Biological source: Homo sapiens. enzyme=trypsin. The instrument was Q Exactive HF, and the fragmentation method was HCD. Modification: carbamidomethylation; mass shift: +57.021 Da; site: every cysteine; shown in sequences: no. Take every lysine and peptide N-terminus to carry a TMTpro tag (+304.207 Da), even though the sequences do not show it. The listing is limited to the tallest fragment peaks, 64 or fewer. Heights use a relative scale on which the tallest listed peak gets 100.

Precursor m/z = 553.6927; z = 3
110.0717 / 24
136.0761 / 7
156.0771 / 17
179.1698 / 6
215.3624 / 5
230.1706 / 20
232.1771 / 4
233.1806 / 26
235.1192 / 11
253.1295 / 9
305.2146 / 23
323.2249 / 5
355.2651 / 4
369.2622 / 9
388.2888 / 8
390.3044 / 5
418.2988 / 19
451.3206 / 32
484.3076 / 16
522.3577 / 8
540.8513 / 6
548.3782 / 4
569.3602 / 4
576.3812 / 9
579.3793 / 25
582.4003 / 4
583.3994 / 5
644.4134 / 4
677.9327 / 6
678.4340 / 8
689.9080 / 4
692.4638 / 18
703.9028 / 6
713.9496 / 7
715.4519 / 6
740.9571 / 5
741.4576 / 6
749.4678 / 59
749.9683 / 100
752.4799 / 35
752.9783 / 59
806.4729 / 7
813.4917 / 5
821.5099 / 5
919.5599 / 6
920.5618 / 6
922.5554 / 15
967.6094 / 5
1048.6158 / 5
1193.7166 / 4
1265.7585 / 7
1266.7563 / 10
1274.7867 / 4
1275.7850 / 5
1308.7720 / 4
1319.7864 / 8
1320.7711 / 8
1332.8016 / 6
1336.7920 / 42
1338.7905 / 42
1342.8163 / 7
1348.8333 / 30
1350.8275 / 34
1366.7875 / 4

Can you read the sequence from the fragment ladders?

Neutral precursor mass: 1658.056 Da, from m/z 553.6927 at charge 3+.

We read the y series from the C-terminus, starting from water plus a proton (19.018):
y1 451.3206: +432.3028 = K(+304.21)
y2 522.3577: +71.0371 = A
y3 579.3793: +57.0216 = G
y4 692.4638: +113.0845 = L/I
y5 821.5099: +129.0461 = E
y6 922.5554: +101.0455 = T
The last y ion falls 736.51 short of MH+, which corresponds to K(+304.21) with the terminal +304.21

The spectrum matches KTELGAK, whose calculated mass is 1658.055 Da. The mass differences alone cannot distinguish L from I.

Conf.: 0.99
Marked peaks: 305.2146 [cleaved tag] | 369.2622 [b1^2] | 451.3206 [y1] | 484.3076 [b3^2] | 522.3577 [y2] | 540.8513 [b4^2] | 569.3602 [b5^2] | 579.3793 [y3] | 692.4638 [y4] | 821.5099 [y5] | 922.5554 [y6] | 967.6094 [b3]